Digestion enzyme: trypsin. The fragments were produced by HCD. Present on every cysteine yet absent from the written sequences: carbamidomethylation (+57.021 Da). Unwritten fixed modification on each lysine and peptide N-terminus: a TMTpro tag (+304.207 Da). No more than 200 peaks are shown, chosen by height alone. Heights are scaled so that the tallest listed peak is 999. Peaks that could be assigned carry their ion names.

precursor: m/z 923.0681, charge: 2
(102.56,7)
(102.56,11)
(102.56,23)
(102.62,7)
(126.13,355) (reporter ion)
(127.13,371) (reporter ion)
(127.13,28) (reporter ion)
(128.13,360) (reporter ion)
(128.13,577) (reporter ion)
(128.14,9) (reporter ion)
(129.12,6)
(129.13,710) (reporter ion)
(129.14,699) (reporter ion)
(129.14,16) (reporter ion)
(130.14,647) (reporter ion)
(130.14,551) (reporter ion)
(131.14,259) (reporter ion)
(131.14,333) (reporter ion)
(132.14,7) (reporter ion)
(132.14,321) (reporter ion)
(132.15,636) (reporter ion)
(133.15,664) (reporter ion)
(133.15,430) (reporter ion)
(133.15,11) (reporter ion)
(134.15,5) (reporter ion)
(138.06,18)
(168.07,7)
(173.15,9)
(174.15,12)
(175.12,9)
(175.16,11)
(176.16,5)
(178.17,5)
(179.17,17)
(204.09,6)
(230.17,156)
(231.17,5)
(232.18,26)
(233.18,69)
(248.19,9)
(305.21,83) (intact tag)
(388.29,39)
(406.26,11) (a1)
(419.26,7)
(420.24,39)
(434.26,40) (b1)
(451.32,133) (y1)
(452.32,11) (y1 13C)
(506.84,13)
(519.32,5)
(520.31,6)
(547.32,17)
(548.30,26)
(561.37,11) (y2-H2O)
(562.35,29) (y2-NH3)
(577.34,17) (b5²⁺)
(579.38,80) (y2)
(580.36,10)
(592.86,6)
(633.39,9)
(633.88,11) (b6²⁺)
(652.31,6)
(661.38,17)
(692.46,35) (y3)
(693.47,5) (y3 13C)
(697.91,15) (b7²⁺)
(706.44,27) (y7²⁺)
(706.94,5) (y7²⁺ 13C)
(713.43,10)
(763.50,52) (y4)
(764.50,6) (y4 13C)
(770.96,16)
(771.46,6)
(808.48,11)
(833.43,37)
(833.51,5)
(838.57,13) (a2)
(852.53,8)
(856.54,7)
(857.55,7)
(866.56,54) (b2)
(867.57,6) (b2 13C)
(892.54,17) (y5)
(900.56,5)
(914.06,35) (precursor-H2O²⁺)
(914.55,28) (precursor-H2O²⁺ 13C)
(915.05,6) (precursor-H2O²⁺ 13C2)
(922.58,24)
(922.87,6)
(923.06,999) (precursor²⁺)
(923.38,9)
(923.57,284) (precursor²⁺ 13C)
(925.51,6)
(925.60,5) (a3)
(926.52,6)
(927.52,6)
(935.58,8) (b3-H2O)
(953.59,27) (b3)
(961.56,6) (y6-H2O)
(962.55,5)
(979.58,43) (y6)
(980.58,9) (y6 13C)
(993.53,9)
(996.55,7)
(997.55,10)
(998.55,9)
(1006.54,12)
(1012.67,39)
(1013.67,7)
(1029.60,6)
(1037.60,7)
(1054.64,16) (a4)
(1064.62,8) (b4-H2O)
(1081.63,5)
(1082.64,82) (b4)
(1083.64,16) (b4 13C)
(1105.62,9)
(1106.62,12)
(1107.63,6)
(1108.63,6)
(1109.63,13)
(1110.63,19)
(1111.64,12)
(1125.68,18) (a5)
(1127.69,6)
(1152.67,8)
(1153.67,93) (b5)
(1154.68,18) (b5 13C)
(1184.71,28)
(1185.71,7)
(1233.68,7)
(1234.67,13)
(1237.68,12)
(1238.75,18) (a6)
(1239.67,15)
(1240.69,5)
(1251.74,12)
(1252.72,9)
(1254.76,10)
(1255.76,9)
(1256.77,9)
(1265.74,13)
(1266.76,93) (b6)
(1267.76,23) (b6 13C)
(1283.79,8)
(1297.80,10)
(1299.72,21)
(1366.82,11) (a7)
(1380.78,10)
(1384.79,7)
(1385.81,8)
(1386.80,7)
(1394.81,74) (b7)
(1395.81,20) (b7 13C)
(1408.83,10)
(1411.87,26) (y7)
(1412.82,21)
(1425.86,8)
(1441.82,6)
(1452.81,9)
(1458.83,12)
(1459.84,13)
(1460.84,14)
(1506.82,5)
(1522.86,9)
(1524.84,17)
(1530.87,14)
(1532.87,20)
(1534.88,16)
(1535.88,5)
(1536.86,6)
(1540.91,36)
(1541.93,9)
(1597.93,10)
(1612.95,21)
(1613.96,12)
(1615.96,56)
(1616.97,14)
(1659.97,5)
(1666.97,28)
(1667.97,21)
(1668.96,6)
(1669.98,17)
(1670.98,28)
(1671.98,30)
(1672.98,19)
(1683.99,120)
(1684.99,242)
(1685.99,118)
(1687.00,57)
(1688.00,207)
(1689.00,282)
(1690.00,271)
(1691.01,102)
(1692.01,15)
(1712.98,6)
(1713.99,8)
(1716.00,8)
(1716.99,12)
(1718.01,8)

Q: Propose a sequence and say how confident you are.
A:
#1 EKSEAIQK [0.99]

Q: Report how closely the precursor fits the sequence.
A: The error is +1.5 ppm, given a calculated m/z of 923.0667.

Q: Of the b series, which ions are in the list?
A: b1, b2, b3, b4, b5, b6 and b7.

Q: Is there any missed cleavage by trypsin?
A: 1: after K2.

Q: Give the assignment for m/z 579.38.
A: The ion at m/z 579.38 is y2, corresponding to the last 2 residues (QK), charge 1+.